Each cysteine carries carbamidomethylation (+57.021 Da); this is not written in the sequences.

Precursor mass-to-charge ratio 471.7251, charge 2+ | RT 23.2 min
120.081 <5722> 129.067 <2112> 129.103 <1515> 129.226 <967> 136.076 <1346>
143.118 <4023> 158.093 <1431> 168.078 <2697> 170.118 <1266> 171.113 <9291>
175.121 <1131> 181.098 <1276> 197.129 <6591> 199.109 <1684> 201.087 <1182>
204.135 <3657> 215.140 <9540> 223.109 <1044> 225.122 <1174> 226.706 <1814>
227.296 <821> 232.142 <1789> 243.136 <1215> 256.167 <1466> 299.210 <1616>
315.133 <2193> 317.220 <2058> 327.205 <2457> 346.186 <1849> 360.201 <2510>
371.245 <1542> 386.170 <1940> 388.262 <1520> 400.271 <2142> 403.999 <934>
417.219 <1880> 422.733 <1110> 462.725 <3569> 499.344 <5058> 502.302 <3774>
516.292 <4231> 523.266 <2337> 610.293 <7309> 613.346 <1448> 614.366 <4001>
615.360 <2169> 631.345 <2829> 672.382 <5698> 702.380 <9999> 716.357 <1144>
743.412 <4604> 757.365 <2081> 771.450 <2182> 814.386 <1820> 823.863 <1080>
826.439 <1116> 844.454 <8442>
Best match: QGFSYQGR
Match probability: 99%
PTMs: none
Molecular formula: C41H59N13O13
Theoretical neutral mass: 941.4355 Da
Cleavages seen: 7 of 7
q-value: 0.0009
From protein: 28S rRNA (cytosine-C(5))-methyltransferase (NSUN5, Q96P11)
Precursor neutral mass: 941.436 Da
Order not shown by the fragments: none
Marked peaks: 120.08 imm(F) | 136.08 imm(Y) | 158.09 a2 | 168.08 b2-H2O | 175.12 y1 | 232.14 y2 | 360.20 y3 | 462.73 p-H2O++ | 523.27 y4 | 610.29 y5 | 757.37 y6 | 814.39 y7
Apparently also in the isolation window: AVVGVVAGGGR, 2+, precursor 471.28. Ions: 171.11 b2 | 327.21 b4 | 346.19 y4 | 417.22 y5 | 516.29 y6 | 615.36 y7 | 672.38 y8 | 771.45 y9

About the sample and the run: Sample species: Homo sapiens. The sample: strain: HEK293T; material: nuclear extract; extract: pull-down with biotinylated G4-containing core promoter DNA; treatment: TMPyP4; dose: 20 µM. Protease: trypsin. Data were collected with HCD fragmentation on Orbitrap Exploris 480.